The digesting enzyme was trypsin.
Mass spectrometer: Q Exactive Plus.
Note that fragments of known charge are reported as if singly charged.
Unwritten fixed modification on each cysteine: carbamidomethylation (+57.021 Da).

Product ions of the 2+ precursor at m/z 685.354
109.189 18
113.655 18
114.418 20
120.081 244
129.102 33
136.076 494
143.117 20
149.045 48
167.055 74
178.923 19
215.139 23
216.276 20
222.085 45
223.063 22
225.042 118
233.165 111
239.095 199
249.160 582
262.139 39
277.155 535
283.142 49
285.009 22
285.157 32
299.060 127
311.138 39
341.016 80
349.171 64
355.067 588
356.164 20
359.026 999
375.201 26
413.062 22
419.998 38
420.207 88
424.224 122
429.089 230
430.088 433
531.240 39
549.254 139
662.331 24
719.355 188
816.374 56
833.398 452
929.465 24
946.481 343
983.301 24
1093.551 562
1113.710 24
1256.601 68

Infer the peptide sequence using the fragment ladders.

In neutral form, the 2+ precursor at m/z 685.354 has a mass of 1368.693 Da.

y series, reading in from the C-terminus, initial value water plus a proton (19.018):
y2 262.139: +243.121 = possibly D + K, or R + S
y3 349.171: +87.032 = S
y4 420.207: +71.036 = A
y5 549.254: +129.047 = E
y6 662.331: +113.077 = L/I
y7 719.355: +57.024 = G
y8 833.398: +114.043 = N
y9 946.481: +113.083 = L/I
y10 1093.551: +147.070 = F
y11 1256.601: +163.050 = Y
Remaining mass between the last y ion and MH+: 113.10 = L/I

b ladder from the N-terminus, baseline proton = 1.007:
b2 277.155: +276.148 = possibly L/I + Y
b3 424.224: +147.069 = F

Combined: LYFLNGLEAS[243.121 Da]. These steps give only the mass of each gap. Leu and Ile weigh the same, so both are written L.

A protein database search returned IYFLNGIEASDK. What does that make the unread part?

Gap 243.121 -> DK (243.122)
Calculated mass 1368.693 Da; observed 1368.693 Da.

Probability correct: 99%
Identified fragments: [(120.081, "immonium F"), (129.102, "y1-H2O"), (136.076, "immonium Y"), (249.160, "a2"), (262.139, "y2"), (277.155, "b2"), (283.142, "int. YF-CO"), (285.157, "int. LNG"), (311.138, "int. YF"), (349.171, "y3"), (375.201, "int. FLN"), (420.207, "y4"), (424.224, "b3"), (531.240, "y5-H2O"), (549.254, "y5"), (662.331, "y6"), (719.355, "y7"), (816.374, "y8-NH3"), (833.398, "y8"), (929.465, "y9-NH3"), (946.481, "y9"), (1093.551, "y10"), (1256.601, "y11")]